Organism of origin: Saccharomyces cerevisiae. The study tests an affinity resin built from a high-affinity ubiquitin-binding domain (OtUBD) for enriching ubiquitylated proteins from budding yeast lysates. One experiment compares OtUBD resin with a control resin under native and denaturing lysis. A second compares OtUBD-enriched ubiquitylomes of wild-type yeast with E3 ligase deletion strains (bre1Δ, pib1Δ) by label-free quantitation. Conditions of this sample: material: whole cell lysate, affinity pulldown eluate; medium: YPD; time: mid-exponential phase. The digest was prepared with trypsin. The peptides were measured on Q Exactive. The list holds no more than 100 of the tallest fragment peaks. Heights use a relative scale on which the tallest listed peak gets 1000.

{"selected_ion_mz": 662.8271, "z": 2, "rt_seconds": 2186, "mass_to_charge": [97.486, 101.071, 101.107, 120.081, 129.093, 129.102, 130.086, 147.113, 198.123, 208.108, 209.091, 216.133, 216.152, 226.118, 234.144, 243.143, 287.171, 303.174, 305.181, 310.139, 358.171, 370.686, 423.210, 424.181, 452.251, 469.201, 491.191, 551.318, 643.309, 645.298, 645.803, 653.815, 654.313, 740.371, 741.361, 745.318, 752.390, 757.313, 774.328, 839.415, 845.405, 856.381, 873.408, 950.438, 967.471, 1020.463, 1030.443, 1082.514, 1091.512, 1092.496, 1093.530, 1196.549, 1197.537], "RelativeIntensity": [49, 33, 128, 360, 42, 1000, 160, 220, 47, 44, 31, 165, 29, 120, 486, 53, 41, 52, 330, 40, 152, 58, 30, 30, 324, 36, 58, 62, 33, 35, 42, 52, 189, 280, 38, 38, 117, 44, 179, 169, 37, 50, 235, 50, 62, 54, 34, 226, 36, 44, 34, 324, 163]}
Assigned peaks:
| m/z | ion |
|---|---|
| 129.102 | y_1-18 |
| 234.144 | y_2 |
| 120.081 | immonium F |
| 305.181 | y_3 |
| 452.251 | y_4 |
| 1196.549 | y_11 |
| 873.408 | b_8 |
| 1082.514 | y_10 |
| 147.113 | y_1 |
| 654.313 | parent-17^2 |
| 774.328 | b_7 |
| 839.415 | y_8 |
| 216.133 | y_2-18 |
| 130.086 | y_1-17 |
| 358.171 | b_3 |
| 101.107 | a_1 |
| 226.118 | b_2-17 |
| 752.390 | y_7 |
| 551.318 | y_5 |
| 967.471 | y_9 |
| 1020.463 | b_9 |
| 243.143 | b_2 |
| 653.815 | parent-18^2 |
| 856.381 | b_8-17 |
| 757.313 | b_7-17 |
| 287.171 | y_3-18 |
| 845.405 | a_8 |
| 469.201 | b_4-17 |
| 1091.512 | b_10 |
| 101.071 | immonium Q |
Ranked matches:
1. KNDQSSNVFASK [0.99]
PTMs: none; Theoretical neutral mass: 1323.6419 Da; Backbone bonds with an ion: 10 of 11; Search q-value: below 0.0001; Protein: Arrestin-related trafficking adapter 6 (ALY1, P36117); Location: 608-619; Stretches of unproven order: S6-N7